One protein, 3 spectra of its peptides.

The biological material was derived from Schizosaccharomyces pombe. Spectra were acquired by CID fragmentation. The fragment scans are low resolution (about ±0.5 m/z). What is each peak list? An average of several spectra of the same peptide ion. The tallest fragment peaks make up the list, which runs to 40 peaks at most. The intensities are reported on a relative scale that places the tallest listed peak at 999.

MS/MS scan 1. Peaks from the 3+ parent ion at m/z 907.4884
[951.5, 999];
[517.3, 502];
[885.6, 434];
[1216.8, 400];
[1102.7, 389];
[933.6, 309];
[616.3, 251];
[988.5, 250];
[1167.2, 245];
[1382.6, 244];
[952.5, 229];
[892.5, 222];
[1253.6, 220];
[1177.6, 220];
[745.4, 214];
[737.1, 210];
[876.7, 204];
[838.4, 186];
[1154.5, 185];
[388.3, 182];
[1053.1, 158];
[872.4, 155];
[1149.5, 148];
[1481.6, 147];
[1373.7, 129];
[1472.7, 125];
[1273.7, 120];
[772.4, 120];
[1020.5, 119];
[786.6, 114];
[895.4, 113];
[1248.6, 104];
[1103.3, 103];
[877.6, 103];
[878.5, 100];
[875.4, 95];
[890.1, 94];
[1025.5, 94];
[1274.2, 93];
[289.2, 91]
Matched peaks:
289.2 y2+
388.3 y3+
517.3 y4+
616.3 y5+
745.4 y6+
892.5 y7+
1020.5 y8+
1149.5 y9+
1248.6 y10+
772.4 y13++
885.6 y15++
838.4 b8+
951.5 b9+
1177.6 b11+
1373.7 b13+
1472.7 b14+
737.1 b14++
786.6 b15++
988.5 b18++
1053.1 b19++
1102.7 b20++
1167.2 b21++
1216.8 b22++
1273.7 b23++
875.4 y7-NH3+
933.6 b9-H2O+ or y16-NH3++
952.5 b9+ M+1
Rank 1: TPLVVQEALPEPVVVEQFEVEVNR
Estimated confidence: 0.99
Other possibilities: nothing close

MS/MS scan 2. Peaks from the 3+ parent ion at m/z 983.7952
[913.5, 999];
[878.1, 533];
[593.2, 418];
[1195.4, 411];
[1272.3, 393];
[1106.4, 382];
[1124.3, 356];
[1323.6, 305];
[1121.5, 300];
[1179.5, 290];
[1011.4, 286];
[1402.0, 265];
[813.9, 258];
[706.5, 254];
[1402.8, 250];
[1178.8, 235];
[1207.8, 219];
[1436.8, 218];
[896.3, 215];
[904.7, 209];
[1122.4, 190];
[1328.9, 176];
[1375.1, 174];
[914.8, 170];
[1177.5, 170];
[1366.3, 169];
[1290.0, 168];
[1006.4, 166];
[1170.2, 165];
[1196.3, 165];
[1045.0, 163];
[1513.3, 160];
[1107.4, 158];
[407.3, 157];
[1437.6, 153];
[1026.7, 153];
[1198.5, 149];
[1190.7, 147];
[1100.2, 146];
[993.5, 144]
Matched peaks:
407.3 y3+
593.2 y5+
706.5 y6+
1006.4 y9+
1121.5 y10+
813.9 y14++
878.1 y15++
913.5 y16++
1026.7 y18++
1100.2 y19++
1375.1 y23++
1011.4 b8+
1124.3 b9+
1195.4 b10+
1323.6 b11+
1436.8 b12+
914.8 b15++
1179.5 b20++
1207.8 b21++
1272.3 b22++
1328.9 b23++
1402.0 b24++
1366.3 y23-H2O++
993.5 b8-H2O+
1106.4 b9-H2O+
1177.5 b10-H2O+
1170.2 b20-H2O++
1198.5 b21-H2O++
1107.4 b9-H2O+ M+1
1122.4 y10+ M+1
1196.3 b10+ M+1
Rank 1: TVEEYEFILAQIDNYDGDQLGELM[Oxidation]K
Estimated confidence: 0.99
Other possibilities: nothing close

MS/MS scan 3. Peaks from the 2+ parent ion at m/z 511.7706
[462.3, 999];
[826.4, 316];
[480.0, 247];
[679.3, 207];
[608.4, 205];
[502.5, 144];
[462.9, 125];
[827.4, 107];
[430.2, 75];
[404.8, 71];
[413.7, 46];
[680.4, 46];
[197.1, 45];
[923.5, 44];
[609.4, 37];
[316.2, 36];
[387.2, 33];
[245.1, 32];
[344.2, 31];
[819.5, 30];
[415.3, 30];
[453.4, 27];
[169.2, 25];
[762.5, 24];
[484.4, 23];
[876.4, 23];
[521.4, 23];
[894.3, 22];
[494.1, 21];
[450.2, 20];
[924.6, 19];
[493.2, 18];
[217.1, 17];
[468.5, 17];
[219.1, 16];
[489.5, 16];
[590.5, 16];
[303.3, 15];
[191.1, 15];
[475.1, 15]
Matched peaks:
303.3 y3+
521.4 y5+
608.4 y6+
679.3 y7+
826.4 y8+
413.7 y8++
923.5 y9+
462.3 y9++
197.1 b2+
344.2 b3+
415.3 b4+
819.5 b8+
876.4 b9+
484.4 b5-H2O+
169.2 a2+
316.2 a3+
387.2 a4+
609.4 y6+ M+1
680.4 y7+ M+1
827.4 y8+ M+1
924.6 y9+ M+1
Rank 1: VPFASAM[Oxidation]VGK
Estimated confidence: 0.99
Other possibilities: nothing close

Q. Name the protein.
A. Putative glycine--tRNA ligase (grs1, Q10179).

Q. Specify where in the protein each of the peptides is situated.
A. TVEEYEFILAQIDNYDGDQLGELMK (157-181), VPFASAMVGK (241-250), TPLVVQEALPEPVVVEQFEVEVNR (401-424).

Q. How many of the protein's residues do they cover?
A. 59 of 652 residues covered (9%).